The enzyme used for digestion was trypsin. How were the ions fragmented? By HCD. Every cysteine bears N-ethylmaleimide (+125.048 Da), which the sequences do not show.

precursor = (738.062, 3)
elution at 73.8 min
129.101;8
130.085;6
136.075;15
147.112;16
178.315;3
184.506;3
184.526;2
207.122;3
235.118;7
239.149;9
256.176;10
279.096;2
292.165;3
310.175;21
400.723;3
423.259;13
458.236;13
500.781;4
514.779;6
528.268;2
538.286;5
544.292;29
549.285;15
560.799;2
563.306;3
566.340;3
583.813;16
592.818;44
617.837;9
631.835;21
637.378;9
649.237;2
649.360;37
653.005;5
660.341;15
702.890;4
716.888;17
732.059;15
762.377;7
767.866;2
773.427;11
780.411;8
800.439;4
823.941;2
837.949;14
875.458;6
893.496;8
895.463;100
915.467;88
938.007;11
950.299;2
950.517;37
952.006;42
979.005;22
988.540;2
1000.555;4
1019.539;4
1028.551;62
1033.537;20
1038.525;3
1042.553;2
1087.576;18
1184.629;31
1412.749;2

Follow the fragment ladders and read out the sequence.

Charge 3+ and m/z 738.062 put the neutral mass of the precursor at 2211.164 Da.

Series: y; read from: C-terminus; start: water plus a proton (19.018):
y1 147.112: +128.094 = K
y2 310.175: +163.063 = Y
y3 423.259: +113.084 = L/I
y4 538.286: +115.027 = D
y6 780.411: +242.125 = a gap (could be E + L/I, or K + N, in either order)
y7 893.496: +113.085 = L/I
y8 950.517: +57.021 = G
y9 1087.576: +137.059 = H
y10 1184.629: +97.053 = P
y12 1412.749: +228.120 = a gap (could be D + L/I, or E + V, in either order)
Last y -> MH+ (whole peptide): 799.42 = residues left unassigned

In the b series, reading runs from the N-terminus and begins at a proton (1.007):
b2 256.176: +255.169 = a gap (could be R + V, in either order)
b ion 566.340: +310.164 = residues left unassigned
b ion 637.378: +71.038 = A
b ion 800.439: +163.061 = Y
b ion 915.467: +115.028 = D
b ion 1028.551: +113.084 = L/I

That gives [gap 255.169][gap 310.164]AYDLPHGL[gap 242.125]DLYK; these steps do not settle the rest. Each L may be isoleucine.

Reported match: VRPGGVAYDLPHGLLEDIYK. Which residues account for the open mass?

VR weighs 255.170, for the gap of 255.169.
PGGV weighs 310.164, for the gap of 310.164.
LE weighs 242.127, for the gap of 242.125.
Total: 2211.169 Da calculated, 2211.164 Da from the precursor.

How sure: 0.99
Peaks accounted for:
y(1)-H2O 129.101
y(1)-NH3 130.085
Y immonium 136.075
y(1) 147.112
internal PH-CO 207.122
internal PH 235.118
b(2)-NH3 239.149
b(2) 256.176
internal YD 279.096
y(2)-H2O 292.165
y(2) 310.175
b(8)++ 400.723
y(3) 423.259
b(9)++ 458.236
b(10)++ 514.779
y(4) 538.286
y(9)++ 544.292
b(11)++ 563.306
b(6) 566.340
y(10)-H2O++ 583.813
y(10)++ 592.818
b(12)++ 631.835
b(7) 637.378
y(11)++ 649.360
y(18)+++ 653.005
b(13)++ 660.341
b(14)++ 716.888
precursor-H2O+++ 732.059
b(15)++ 773.427
y(6) 780.411
b(8) 800.439
b(16)++ 837.949
y(7) 893.496
b(17)++ 895.463
b(9) 915.467
y(8) 950.517
b(18)++ 952.006
y(18)++ 979.005
a(10) 1000.555
b(10) 1028.551
b(19)++ 1033.537
y(9) 1087.576
y(10) 1184.629
y(12) 1412.749